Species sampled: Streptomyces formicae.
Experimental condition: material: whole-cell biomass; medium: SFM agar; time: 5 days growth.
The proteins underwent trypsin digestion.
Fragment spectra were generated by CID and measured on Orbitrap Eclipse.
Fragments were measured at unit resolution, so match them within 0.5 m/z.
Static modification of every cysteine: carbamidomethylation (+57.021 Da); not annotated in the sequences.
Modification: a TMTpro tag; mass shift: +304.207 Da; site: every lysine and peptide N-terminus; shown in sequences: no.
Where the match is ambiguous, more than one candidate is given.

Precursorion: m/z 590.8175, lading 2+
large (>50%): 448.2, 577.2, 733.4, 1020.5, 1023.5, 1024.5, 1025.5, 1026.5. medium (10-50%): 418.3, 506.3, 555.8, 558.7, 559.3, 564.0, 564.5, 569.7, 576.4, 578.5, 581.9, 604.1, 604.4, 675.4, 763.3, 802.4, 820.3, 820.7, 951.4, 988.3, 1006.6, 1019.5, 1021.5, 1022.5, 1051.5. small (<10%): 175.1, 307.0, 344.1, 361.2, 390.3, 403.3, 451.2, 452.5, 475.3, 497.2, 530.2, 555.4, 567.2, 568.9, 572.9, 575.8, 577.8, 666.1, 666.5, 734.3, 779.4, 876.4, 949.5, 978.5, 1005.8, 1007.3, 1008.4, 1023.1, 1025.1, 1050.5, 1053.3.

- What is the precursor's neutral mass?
  1179.620 Da, the result of (m/z minus 1.00728) times 2.

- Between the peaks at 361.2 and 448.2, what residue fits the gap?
  The interval measures 87.0 and matches serine (S), residue mass 87.0.

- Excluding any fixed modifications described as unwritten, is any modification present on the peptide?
  No, none.

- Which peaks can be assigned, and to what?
  175.1 [y1], 361.2 [y2], 448.2 [y3], 577.2 [y4], 763.3 [y6], 418.3 [b1], 475.3 [b2], 604.4 [b3], 733.4 [b4], 820.3 [b5], 1006.6 [b6], 344.1 [y2-NH3], 802.4 [b5-H2O], 390.3 [a1], 576.4 [a3], 978.5 [a6], 581.9 [p-H2O 2+], 734.3 [b4 M+1]

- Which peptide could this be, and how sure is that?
  LGEESWR
Estimated probability: 99%